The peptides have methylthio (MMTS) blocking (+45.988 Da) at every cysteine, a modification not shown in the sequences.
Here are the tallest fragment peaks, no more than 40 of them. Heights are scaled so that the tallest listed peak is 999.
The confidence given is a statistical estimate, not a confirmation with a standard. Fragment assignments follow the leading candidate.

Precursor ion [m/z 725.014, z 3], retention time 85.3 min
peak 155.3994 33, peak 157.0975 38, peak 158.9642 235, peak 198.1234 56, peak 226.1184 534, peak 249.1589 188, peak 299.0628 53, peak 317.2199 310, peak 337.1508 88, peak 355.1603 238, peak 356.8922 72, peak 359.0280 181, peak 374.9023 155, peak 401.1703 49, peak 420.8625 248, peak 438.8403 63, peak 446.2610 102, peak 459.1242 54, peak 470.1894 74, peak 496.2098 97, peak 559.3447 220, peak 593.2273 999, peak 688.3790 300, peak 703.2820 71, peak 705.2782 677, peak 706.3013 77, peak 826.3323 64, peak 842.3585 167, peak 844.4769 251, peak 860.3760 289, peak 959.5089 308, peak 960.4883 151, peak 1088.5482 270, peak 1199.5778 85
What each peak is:
- y_3+ +GLK, 317.2199
- y_4+ +E, 446.2610
- y_5+ +L, 559.3447
- y_8+ +GVE, 844.4769
- y_9+ +D, 959.5089
- y_10+ +E, 1088.5482
- b_8+, 860.3760
- y_11-NH3+, 1199.5778
- b_2-NH3+, 226.1184
- b_3-NH3+, 355.1603
- b_8-H2O+, 842.3585
- GV internal, 157.0975
- EDGV internal, 401.1703
- PQED internal, 470.1894
Sequence: KNENTEGSPQEDGVELEGLK 0.90
Formula: C89H145N25O38
Monoisotopic mass: 2172.0182 Da
Bonds covered: 7 of 19
Taxon: Homo sapiens
Precursor neutral mass: 2172.020 Da
Order not fixed by the main ion series: K1-S8, P9-Q10, G13-E15, G18-K20

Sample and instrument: Organism: Homo sapiens. Enzyme: trypsin. Acquisition: HCD on Q Exactive.